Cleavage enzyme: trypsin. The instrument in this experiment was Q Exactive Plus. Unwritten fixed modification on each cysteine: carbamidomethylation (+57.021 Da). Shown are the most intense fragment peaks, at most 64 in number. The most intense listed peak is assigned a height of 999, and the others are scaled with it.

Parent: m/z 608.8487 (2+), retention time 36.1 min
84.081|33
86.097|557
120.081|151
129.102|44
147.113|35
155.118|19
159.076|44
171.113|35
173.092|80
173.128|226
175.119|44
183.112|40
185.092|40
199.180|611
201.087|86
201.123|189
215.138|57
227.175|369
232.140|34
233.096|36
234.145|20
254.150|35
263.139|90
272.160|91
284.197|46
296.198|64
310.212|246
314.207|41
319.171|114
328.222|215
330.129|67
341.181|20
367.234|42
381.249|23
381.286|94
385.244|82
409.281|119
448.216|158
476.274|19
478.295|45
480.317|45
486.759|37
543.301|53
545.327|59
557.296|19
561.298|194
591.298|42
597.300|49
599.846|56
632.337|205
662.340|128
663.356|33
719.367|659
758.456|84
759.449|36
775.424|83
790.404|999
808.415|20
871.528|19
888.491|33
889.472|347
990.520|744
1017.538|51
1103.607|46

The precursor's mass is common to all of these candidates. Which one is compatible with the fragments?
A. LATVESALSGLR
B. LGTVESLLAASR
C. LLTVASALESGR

The answer is C, LLTVASALESGR. In terms of matched b and y ions, the counts are 3 for A, 4 for B and 13 for C.

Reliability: 99%
Fragment assignments:
y1	175.119
y2	232.140
y3	319.171
y4	448.216
y5	561.298
y6	632.337
y7	719.367
y8	790.404
y9	889.472
y10	990.520
y11	1103.607
b2	227.175
b3	328.222
y10-H2O^2+	486.759
y11-H2O^2+	543.301
b3-H2O	310.212
b4-H2O	409.281
b5-H2O	480.317
a2	199.180
precursor-H2O^2+	599.846
int. AS	159.076
int. VA	171.113
int. TV-CO	173.128
int. TV-H2O	183.112
int. TV	201.123
int. LT	215.138
int. TVA-H2O	254.150
int. TVA	272.160
int. LTV-H2O	296.198
int. LTV	314.207
int. LTVA	385.244
immonium L/I	86.097